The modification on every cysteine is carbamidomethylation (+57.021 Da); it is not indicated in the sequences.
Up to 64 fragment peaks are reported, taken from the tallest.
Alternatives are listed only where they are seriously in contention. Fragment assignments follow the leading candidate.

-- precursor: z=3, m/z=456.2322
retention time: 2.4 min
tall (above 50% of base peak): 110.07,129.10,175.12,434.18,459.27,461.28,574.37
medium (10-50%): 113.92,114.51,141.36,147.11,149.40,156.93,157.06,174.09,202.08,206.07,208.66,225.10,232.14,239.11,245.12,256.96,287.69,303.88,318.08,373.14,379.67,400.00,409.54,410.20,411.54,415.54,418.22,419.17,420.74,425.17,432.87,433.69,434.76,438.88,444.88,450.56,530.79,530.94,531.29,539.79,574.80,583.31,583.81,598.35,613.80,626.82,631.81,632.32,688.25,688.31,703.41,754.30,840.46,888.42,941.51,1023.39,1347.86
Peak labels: y1 +R = 175.12, y4 +GTK = 461.28, y5 +L = 574.37, y5²⁺ = 287.69, y6 +E = 703.41, y7 +H = 840.46, y7²⁺ = 420.74, y8 +T = 941.51, y9²⁺ +H = 539.79, y10²⁺ +S = 583.31, y11²⁺ +S = 626.82, y11³⁺ = 418.22, b2 +NS = 202.08, y9-H2O²⁺ = 530.79, a2 = 174.09, parent-NH3³⁺ = 450.56, int. SH = 225.10, int. HT = 239.11, H immonium = 110.07, y9-H2O²⁺ isotope = 531.29, y10²⁺ isotope = 583.81
Possible sequences:
- NSSHTHELGTKR - secure, 99%
Modifications: none; Formula: C55H91N21O20; Calculated monoisotopic mass: 1365.6749 Da; Error: -0.1 ppm; Bonds covered: 9 of 11; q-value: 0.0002; From protein: A-kinase anchor protein 6 (AKAP6, Q13023); Residues: 1865-1876; Protein's organism: Homo sapiens; Residues the ladder does not order: G9-K11

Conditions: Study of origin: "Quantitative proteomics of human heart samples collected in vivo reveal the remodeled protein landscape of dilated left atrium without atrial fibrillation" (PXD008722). The biological source of the sample is Homo sapiens. The sample: material: right atrium biopsy; clinical group: mitral valve regurgitation; fraction: 11. The sample was digested using trypsin. Instrument: Q Exactive (fragmentation by HCD).